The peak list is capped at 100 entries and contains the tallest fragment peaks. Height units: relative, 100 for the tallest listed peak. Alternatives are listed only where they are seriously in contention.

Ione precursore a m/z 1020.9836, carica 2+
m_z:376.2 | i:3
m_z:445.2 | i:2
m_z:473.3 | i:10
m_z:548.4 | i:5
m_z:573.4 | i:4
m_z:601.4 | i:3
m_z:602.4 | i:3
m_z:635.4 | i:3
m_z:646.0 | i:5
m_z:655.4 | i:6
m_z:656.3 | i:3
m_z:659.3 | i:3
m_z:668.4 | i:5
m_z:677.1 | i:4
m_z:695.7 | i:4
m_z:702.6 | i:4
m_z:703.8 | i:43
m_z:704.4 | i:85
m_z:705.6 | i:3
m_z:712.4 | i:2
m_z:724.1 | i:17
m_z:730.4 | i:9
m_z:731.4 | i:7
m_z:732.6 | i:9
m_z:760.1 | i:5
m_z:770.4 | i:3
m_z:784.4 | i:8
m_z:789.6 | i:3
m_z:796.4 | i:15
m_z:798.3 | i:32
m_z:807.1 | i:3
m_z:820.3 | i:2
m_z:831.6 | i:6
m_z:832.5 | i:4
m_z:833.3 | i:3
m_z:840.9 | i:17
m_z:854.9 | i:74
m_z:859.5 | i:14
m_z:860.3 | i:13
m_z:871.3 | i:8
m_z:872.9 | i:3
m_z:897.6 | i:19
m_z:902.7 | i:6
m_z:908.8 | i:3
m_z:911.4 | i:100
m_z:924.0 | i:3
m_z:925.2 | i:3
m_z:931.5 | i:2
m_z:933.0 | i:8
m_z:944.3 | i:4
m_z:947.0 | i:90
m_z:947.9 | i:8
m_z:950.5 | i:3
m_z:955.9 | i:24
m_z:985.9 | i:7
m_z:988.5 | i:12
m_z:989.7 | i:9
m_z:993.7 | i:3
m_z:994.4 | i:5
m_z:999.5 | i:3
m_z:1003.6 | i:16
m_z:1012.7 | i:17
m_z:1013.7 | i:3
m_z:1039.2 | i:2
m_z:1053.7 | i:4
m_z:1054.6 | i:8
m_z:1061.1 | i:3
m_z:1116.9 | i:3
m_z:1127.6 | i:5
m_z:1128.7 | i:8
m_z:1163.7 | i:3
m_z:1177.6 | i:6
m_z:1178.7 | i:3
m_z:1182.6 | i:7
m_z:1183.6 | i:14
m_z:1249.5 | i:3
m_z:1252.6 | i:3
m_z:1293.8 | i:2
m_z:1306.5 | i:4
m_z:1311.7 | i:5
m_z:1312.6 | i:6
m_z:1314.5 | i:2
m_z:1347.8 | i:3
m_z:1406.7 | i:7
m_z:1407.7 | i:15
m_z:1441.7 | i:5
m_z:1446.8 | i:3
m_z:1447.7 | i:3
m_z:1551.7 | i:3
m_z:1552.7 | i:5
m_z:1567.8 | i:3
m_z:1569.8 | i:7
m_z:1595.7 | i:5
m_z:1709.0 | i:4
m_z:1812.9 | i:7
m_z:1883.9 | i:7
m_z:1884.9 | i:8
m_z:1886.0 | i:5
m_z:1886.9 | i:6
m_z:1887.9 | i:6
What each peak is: 445.2 [a_3], 473.3 [b_3], 573.4 [a_4], 601.4 [b_4], 635.4 [y_6], 703.8 [b_10++], 712.4 [b_5-H2O], 730.4 [b_5], 732.6 [b_11++], 798.3 [b_12++], 859.5 [b_6], 897.6 [y_8], 988.5 [b_7], 989.7 [b_7 iso1], 1053.7 [y_9], 1127.6 [b_8-NH3], 1182.6 [y_10], 1311.7 [y_11], 1406.7 [b_10], 1551.7 [y_13-NH3]
Putative peptide: (+229.16)-GGEQEEERFDGMLLAM
Certainty: 0.99
Molecular formula: C83[13C]4H138N21[15N]O30S2
Precursor mass error: +1.5 ppm
Bonds covered: 9 of 15
From protein: Nuclear migration protein nudC (NUDC, Q9Y266)
Measured neutral mass: 2039.953 Da
Cleavage: one end was not made by the enzyme
Order taken from the database: G1-E3, F9-D10, L13-M16

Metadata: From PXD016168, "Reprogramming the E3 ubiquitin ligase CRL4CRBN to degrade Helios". Organism of origin: Homo sapiens. Conditions of this sample: run type: fraction series; strain: Jurkat; material: cells; health: T-cell acute lymphoblastic leukemia cell line; time: 4 hours; tmt channels: vehicle (DMSO) x3, ALV1 1 µM, ALV2 1 µM; fraction: 18. Enzyme: trypsin. MS instrument: Orbitrap Fusion Lumos | fragmentation: CID. Fragments were measured at unit resolution, so match them within 0.5 m/z.